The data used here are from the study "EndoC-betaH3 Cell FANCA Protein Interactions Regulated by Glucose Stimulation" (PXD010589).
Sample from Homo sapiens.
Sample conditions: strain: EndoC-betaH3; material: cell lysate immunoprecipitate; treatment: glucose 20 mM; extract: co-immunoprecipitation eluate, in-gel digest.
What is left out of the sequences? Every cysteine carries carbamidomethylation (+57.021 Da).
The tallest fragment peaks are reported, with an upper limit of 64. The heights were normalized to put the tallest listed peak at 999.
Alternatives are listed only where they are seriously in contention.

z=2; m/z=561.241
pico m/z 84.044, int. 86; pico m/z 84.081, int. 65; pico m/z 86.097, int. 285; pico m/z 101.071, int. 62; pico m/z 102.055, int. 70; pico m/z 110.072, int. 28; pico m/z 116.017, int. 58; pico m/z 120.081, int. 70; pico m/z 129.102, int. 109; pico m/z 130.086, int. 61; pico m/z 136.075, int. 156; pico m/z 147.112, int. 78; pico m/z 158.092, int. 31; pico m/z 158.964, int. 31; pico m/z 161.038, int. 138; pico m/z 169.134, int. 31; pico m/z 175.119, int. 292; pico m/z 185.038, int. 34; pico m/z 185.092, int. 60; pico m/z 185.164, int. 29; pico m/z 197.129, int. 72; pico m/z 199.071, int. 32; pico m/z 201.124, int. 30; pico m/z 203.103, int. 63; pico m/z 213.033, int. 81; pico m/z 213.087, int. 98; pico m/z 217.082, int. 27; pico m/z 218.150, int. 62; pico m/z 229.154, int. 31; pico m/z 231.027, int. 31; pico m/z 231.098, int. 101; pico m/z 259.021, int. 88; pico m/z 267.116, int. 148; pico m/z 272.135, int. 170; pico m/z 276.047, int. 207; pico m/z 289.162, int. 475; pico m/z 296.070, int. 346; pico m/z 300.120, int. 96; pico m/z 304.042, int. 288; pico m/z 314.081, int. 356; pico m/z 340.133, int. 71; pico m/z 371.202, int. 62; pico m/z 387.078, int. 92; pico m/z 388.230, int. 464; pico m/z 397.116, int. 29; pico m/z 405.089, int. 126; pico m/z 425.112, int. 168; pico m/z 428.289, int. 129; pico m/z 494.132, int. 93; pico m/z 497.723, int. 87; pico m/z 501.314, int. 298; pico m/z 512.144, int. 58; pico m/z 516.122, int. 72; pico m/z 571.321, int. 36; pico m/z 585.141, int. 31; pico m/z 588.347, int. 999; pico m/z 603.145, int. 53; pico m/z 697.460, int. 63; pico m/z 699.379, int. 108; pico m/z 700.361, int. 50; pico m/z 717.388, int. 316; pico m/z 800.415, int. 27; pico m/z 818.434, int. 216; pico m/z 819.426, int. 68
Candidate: (-17.03)-CCTESLVNR
Estimated probability: 99%
Molecular formula: C43H72N14O17S2
Monoisotopic mass: 1120.4641 Da
Bonds covered: 7 of 8
Species: Homo sapiens
Ion assignments: 588.347 y5, 289.162 y2, 388.230 y3, 717.388 y6, 501.314 y4, 175.119 y1, 304.042 b2, 86.097 L/I immonium, 818.434 y7, 276.047 a2, 272.135 y2-NH3, 405.089 b3, 699.379 y6-H2O, 231.098 int(TE), 213.087 int(TE-H2O), 387.078 b3-H2O, 84.044 E-H2O immonium, 516.122 b4-H2O, 102.055 E immonium, 819.426 y7 isotope, 203.103 int(TE-CO), 371.202 y3-NH3, 116.017 a1, 700.361 y6-NH3, 571.321 y5-NH3, 199.071 int(ES-H2O), 158.092 y1-NH3, 201.124 int(SL), 217.082 int(ES)